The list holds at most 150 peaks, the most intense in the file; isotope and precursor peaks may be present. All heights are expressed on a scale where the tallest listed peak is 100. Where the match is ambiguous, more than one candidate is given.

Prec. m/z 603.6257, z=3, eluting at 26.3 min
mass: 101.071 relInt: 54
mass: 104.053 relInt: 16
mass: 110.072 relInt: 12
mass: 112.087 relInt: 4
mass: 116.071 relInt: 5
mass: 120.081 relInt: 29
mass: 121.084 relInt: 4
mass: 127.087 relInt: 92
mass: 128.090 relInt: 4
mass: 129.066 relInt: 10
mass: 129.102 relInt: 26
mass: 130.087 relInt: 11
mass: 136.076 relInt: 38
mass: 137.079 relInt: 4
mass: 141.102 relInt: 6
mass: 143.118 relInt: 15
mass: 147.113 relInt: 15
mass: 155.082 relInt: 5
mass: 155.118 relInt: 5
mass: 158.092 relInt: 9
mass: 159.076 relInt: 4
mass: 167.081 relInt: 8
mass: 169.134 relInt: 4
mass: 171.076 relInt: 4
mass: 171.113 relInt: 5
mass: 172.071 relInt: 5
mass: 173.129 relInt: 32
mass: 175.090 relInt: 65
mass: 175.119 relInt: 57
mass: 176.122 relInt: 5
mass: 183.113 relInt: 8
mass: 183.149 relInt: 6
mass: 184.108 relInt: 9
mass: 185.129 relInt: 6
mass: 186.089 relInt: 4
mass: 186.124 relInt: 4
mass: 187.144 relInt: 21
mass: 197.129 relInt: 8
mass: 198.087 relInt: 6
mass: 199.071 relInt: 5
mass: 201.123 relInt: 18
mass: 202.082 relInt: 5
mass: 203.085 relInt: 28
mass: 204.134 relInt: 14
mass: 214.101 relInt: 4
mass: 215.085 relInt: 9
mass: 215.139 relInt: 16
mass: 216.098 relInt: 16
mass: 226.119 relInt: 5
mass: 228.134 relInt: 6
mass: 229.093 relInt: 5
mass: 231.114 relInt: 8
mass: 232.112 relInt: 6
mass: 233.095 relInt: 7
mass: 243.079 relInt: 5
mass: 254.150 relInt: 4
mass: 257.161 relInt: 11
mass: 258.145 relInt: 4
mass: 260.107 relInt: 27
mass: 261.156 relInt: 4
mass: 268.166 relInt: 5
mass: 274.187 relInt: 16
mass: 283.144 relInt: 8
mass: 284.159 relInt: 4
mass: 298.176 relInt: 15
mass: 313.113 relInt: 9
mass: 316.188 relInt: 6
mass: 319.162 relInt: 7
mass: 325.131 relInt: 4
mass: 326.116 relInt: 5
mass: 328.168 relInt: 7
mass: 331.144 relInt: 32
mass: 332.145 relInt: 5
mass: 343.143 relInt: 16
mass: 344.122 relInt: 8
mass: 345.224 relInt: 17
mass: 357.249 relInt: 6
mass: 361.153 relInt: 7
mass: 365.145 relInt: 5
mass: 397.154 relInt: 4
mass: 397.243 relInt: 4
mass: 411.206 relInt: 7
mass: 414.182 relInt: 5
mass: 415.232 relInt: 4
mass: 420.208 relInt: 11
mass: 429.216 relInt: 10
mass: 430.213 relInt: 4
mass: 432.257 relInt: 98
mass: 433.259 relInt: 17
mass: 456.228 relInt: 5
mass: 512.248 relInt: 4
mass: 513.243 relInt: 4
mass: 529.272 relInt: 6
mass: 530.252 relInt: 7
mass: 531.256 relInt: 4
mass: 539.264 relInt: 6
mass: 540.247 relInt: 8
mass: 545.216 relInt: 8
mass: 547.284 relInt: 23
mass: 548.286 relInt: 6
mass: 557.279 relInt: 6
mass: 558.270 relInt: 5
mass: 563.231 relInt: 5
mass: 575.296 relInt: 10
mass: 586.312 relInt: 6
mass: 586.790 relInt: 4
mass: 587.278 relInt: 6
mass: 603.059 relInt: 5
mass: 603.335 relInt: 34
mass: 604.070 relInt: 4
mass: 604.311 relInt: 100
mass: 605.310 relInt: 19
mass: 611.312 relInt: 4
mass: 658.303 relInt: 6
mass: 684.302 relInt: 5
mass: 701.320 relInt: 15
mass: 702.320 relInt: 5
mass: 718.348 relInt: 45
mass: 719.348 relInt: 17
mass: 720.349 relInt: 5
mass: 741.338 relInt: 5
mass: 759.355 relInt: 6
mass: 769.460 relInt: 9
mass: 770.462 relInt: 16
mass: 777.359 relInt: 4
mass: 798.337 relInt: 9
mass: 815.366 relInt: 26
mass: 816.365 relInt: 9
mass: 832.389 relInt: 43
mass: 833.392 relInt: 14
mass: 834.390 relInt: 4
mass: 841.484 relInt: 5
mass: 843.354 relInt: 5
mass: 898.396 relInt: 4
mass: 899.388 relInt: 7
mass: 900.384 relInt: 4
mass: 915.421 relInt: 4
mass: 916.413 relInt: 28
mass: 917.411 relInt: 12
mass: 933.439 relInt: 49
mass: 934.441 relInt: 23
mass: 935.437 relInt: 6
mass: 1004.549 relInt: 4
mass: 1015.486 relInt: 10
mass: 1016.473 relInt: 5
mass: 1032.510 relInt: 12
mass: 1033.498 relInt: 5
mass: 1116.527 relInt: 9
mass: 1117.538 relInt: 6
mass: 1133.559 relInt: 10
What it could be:
* AMQMTLTVTNNGDSAVR, 99%
Mods: none | Formula: C72H125N23O27S2 | Calculated monoisotopic mass: 1807.8557 Da | Measured neutral mass: 1807.855 Da
Peaks accounted for: Imm-Q (101.07) | Imm-M (104.05) | Imm-R-NH3 (112.09) | int AV-CO (143.12) | y1-NH3 (158.09) | int SA (159.08) | int AV (171.11) | int NG (172.07) | int TV-CO (173.13) | a2 (175.09) | y1 (175.12) | y1 isotope (176.12) | int TV-H2O (183.11) | int TL-CO (187.14) | int TL-H2O (197.13) | int TN-H2O (198.09) | int TV (201.12) | b2 (203.09) | int MT-H2O (215.09) | int TL (215.14) | int TN (216.10) | int NN (229.09) | int MQ-CO (232.11) | int MT (233.10) | y2-NH3 (257.16) | int SAV (258.15) | int MQ (260.11) | y2 (274.19) | int TLT-H2O (298.18) | int TLT (316.19) | b3 (331.14) | b3 isotope (332.15) | int QMT-H2O (343.14) | y3 (345.22) | int QMT (361.15) | y4-NH3 (415.23) | y4 (432.26) | y4 isotope (433.26) | y5-H2O (529.27) | y5-NH3 (530.25) | y5-NH3 isotope (531.26) | b5-H2O (545.22) | y5 (547.28) | y5 isotope (548.29) | y11-H2O^2+ (558.27) | b5 (563.23) | y6-NH3 (587.28) | b6-H2O (658.30) | y7-NH3 (701.32) | y7-NH3 isotope (702.32) | y7 (718.35) | y7 isotope (719.35) | y7 2nd isotope (720.35) | b7-H2O (759.36) | b7 (777.36) | y8-NH3 (815.37) | y8-NH3 isotope (816.37) | y8 (832.39) | y8 isotope (833.39) | y8 2nd isotope (834.39) | y9-H2O (915.42) | y9-NH3 (916.41) | y9-NH3 isotope (917.41) | y9 (933.44) | y9 isotope (934.44) | y9 2nd isotope (935.44) | y10-NH3 (1015.49) | y10 (1032.51) | y11-NH3 (1116.53) | y11-NH3 isotope (1117.54) | y11 (1133.56)

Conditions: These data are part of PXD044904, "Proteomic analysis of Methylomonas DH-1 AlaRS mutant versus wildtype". The sample was sourced from Methylomonas sp. Experimental condition: strain: DH-1; material: cells; medium: nitrate mineral salts medium with 20% methane. Digest: trypsin. Note that the data were acquired on Q Exactive Plus with HCD fragmentation.